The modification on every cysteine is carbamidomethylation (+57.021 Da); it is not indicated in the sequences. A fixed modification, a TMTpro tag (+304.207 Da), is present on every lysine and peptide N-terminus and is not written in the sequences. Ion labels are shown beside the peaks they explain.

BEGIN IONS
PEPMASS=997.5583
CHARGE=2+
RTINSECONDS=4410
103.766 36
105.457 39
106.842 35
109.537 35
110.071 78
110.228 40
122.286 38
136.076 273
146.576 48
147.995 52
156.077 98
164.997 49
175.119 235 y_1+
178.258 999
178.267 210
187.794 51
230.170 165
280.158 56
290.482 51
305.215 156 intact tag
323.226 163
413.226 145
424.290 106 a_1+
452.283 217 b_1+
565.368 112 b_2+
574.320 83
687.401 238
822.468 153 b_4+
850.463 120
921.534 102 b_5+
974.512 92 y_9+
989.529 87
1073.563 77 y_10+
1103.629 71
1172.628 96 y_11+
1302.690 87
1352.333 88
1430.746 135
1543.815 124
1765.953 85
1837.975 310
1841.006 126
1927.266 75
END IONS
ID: FIQEVVQSQQAAVSR
Conf.: 0.90
Theoretical neutral mass: 1993.0917 Da | Bonds covered: 6 of 14 | Protein match: Rho guanine nucleotide exchange factor 1 (Arhgef1, Q61210) | Protein's organism: Mus musculus | Measured neutral mass: 1993.102 Da

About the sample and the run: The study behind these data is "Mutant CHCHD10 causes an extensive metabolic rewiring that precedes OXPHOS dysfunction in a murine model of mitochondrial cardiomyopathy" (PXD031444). Derived from Mus musculus. Conditions of this sample: material: heart. Digestion of the proteins employed trypsin. MS/MS on Orbitrap Fusion Lumos, fragmentation by HCD.